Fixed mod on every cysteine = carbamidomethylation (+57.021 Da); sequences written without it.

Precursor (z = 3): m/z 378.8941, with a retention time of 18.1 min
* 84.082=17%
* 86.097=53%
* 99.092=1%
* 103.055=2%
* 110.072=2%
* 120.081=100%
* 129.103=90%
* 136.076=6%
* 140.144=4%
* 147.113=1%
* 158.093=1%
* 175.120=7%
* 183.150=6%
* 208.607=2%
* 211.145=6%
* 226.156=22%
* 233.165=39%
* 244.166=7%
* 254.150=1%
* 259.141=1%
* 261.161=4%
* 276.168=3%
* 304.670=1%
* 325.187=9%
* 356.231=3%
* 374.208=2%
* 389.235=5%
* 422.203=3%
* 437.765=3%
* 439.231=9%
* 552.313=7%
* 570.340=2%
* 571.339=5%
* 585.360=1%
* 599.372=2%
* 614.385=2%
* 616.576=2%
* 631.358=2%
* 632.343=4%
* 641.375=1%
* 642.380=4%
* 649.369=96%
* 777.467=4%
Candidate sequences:
#1 FLPKPLYTR: almost certain, 99%
Calculated mass: 1133.6597 Da; Mass error: +0.7 ppm; Matched intensity: 75%; Bonds covered: 7 of 8; Source protein: Glutathione S-transferase Mu 4 (GSTM4, Q03013); Protein positions: 203-211; Precursor neutral mass: 1133.660 Da; Order not shown by the fragments: F1-L2
Fragment annotation: 120.081 -> imm(F); 649.369 -> y5; 86.097 -> imm(L/I); 233.165 -> a2; 226.156 -> int. PK; 84.082 -> imm(K-17); 325.187 -> y5(2+); 439.231 -> y3; 552.313 -> y4; 175.120 -> y1; 183.150 -> int. LP-28; 136.076 -> imm(Y); 211.145 -> int. LP; 389.235 -> y6(2+); 632.343 -> y5-17; 777.467 -> y6; 261.161 -> b2; 276.168 -> y2; 422.203 -> y3-17; 437.765 -> y7(2+); 374.208 -> int. PLY; 631.358 -> y5-18; 259.141 -> y2-17; 158.093 -> y1-17

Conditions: This sample is of Homo sapiens origin. Recorded for this sample: material: cell lysate GST pull-down; extract: GST affinity purification, tryptic peptides. For digestion, trypsin was used. Mass spectrometer: Q Exactive. Fragmentation method: HCD.